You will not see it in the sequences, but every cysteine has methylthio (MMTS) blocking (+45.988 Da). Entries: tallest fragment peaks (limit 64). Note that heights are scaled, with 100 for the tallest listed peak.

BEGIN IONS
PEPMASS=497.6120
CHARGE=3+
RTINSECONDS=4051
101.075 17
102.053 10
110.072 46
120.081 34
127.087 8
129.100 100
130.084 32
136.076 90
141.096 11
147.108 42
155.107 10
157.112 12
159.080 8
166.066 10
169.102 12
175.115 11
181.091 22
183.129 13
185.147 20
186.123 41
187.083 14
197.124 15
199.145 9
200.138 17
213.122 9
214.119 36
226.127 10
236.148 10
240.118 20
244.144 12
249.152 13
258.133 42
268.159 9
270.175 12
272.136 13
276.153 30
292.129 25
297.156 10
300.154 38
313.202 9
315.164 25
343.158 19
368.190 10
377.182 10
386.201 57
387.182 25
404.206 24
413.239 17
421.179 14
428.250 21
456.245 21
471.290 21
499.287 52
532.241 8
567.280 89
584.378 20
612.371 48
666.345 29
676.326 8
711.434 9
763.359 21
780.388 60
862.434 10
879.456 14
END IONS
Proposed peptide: AKDAILVNVYQEK
Est. probability: 0.99
Could also be: none
Formula: C67H111N17O21 | Intensity explained: 62% | Cleavages seen: 9 of 12 | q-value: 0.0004 | Protein: Putative peptidyl-prolyl cis-trans isomerase Cbf2 (cbf2, Q0PAS1) | Taxon: Campylobacter jejuni
Assignments:
- 276.15: y2
- 567.28: y4
- 666.35: y5
- 780.39: y6
- 879.46: y7
- 200.14: b2
- 315.16: b3
- 386.20: b4
- 499.29: b5
- 612.37: b6
- 711.43: b7
- 413.24: b8++
- 129.10: y1-H2O
- 130.08: y1-NH3
- 387.18: y3-NH3
- 763.36: y6-NH3
- 862.43: y7-NH3
- 297.16: b3-H2O
- 368.19: b4-H2O
- 471.29: a5
- 584.38: a6
- 186.12: int VN-CO
- 214.12: int VN
- 292.13: int YQ
- 300.15: int DAI
- 377.18: int NVY
- 428.25: int KDAI
- 136.08: imm. Y

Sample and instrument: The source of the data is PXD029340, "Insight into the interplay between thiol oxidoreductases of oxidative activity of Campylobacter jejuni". The sample was sourced from Campylobacter jejuni subsp. jejuni 81116. The sample: strain: 81116; genome: CP000814; material: cells; extract: periplasmic proteins (osmotic shock, TCA precipitation); medium: BHI with 5% fetal bovine serum; time: 16-18 h; setting: microaerobic, 37 °C. Peptides were produced with trypsin as the protease. Instrument: Q Exactive.